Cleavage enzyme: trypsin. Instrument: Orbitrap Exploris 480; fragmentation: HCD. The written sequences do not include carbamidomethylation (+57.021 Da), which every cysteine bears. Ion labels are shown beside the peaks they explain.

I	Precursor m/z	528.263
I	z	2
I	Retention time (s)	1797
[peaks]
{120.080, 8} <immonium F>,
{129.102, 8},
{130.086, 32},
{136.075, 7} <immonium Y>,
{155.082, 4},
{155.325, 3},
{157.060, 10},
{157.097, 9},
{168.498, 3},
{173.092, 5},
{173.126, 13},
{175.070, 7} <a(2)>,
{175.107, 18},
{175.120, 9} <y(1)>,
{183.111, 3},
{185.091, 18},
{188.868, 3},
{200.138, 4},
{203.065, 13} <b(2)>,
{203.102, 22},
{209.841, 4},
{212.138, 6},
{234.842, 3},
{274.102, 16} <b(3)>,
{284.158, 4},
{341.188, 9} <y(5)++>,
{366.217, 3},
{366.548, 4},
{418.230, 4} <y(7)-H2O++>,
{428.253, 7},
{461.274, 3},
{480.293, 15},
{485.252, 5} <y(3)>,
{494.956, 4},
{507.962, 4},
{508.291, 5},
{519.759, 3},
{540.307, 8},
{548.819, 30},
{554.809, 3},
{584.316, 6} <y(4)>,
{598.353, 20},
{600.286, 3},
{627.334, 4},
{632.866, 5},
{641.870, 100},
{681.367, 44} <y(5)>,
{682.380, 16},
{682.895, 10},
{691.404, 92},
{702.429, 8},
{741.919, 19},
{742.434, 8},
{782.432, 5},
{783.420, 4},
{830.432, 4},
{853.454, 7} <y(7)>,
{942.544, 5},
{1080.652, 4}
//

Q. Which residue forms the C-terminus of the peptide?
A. R, arginine.

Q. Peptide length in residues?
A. 9 residues in total.

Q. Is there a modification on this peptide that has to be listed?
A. None.

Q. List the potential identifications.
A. SDATPVFYR (99%)

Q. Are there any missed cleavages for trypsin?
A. There are none.